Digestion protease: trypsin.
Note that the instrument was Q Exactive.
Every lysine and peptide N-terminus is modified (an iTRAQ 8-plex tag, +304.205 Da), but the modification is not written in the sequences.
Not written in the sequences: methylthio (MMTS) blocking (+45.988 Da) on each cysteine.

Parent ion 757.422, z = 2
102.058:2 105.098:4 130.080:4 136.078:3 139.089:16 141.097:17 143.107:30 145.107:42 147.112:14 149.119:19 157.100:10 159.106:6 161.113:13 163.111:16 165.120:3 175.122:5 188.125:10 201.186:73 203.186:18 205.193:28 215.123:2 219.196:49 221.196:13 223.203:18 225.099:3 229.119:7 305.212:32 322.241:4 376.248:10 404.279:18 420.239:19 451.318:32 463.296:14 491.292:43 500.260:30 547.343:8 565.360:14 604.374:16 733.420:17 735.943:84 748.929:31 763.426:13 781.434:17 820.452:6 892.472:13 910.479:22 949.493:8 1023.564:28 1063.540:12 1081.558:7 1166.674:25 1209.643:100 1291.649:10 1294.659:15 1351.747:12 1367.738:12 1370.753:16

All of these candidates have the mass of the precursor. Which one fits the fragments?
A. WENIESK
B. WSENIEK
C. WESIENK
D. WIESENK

D (WIESENK). Number of matched b and y ions: 4 for A, 4 for B, 7 for C and 11 for D.

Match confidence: strong, 90%
Assigned peaks:
  491.292 b(1)
  451.318 y(1)
  305.212 tag ion
  1023.564 y(6)
  910.479 y(5)
  781.434 y(4)
  733.420 b(3)
  604.374 b(2)
  463.296 a(1)
  565.360 y(2)
  763.426 y(4)-18
  892.472 y(5)-18
  1063.540 b(6)
  949.493 b(5)
  820.452 b(4)